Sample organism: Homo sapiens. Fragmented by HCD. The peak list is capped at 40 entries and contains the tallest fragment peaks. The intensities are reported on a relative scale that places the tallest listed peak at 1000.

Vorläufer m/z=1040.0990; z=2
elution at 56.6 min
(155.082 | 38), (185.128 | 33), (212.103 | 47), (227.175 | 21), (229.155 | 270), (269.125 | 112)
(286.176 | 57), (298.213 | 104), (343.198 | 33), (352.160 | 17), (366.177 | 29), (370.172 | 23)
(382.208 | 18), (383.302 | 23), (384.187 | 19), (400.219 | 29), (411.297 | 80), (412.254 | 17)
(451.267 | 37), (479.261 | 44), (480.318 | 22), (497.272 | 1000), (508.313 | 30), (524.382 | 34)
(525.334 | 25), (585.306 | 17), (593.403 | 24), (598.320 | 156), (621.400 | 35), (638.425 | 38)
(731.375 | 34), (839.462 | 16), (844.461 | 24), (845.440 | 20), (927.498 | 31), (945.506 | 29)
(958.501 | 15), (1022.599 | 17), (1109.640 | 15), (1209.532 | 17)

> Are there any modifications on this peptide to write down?
No, nothing to report.

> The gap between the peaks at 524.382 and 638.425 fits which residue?
Taking the difference yields 114.043, in agreement with asparagine (N), residue mass 114.043.

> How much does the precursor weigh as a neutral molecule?
M = (m/z − 1.00728) × 2 = 2078.183 Da.

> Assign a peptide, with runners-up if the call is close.
ALLLLNPASFSIQLTPGGGPL (firm, 99%)

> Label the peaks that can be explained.
229.16 = y(2) | 286.18 = y(3) | 343.20 = y(4) | 400.22 = y(5) | 497.27 = y(6) | 598.32 = y(7) | 839.46 = y(9) | 185.13 = b(2) | 298.21 = b(3) | 411.30 = b(4) | 524.38 = b(5) | 638.43 = b(6) | 621.40 = b(6)-17 | 1022.60 = b(10)-18 | 1109.64 = b(11)-18 | 383.30 = a(4) | 155.08 = int(PG) | 212.10 = int(NP) | 227.18 = int(LL) | 269.13 = int(PGGG) | 366.18 = int(PGGGP) | 370.17 = int(NPAS)

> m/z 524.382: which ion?
You are looking at b(5) at m/z 524.382, which corresponds to the first 5 residues (ALLLL), charge 1+.

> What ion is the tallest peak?
That peak, m/z 497.272, is y(6): the last 6 residues (PGGGPL), charge 1+.

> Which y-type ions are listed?
y2, y3, y4, y5, y6, y7 and y9.

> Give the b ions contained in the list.
b2, b3, b4, b5 and b6.